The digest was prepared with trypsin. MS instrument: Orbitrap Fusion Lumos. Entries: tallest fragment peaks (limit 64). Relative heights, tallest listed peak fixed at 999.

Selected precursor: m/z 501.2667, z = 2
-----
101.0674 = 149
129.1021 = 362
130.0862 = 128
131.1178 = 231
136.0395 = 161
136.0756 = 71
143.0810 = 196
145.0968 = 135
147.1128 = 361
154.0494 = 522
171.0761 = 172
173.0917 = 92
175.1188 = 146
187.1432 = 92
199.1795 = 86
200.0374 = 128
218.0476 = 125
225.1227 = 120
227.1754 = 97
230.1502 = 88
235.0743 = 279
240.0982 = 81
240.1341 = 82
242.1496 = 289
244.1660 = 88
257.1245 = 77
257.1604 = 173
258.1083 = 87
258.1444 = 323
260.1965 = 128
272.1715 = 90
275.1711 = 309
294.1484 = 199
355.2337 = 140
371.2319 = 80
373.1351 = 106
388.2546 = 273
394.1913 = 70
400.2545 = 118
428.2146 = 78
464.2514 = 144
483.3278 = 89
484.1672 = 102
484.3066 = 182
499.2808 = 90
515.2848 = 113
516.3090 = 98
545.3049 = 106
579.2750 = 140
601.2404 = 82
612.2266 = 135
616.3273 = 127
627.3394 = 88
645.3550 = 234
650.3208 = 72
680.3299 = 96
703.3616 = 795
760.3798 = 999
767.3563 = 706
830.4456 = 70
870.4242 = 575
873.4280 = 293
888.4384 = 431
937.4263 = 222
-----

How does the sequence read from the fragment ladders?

The precursor is at m/z 501.2667, its charge is 2+, and its neutral mass is 1000.519 Da.

In the y series, reading runs from the C-terminus and begins at water plus a proton (19.018):
y1 147.1128: +128.0950 = K
y2 260.1965: +113.0837 = L/I
y3 388.2546: +128.0581 = Q
y4 516.3090: +128.0544 = Q
y5 645.3550: +129.0460 = E
y6 760.3798: +115.0248 = D
y7 888.4384: +128.0586 = Q
Last y ion to MH+: 113.09 = L/I

Assigned peptide IQDEQQIK, theoretical mass 1000.519 Da. The masses do not tell L from I, so that choice is not read from the ladders.

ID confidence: high
Identified fragments: y1-H2O = 129.10 | y1-NH3 = 130.09 | y1 = 147.11 | b2-NH3 = 225.12 | b2 = 242.15 | y2 = 260.20 | y3-NH3 = 371.23 | internal QDE = 373.14 | y3 = 388.25 | y4-NH3 = 499.28 | y4 = 516.31 | y5-H2O = 627.34 | y5 = 645.36 | y6 = 760.38 | y7-H2O = 870.42 | y7 = 888.44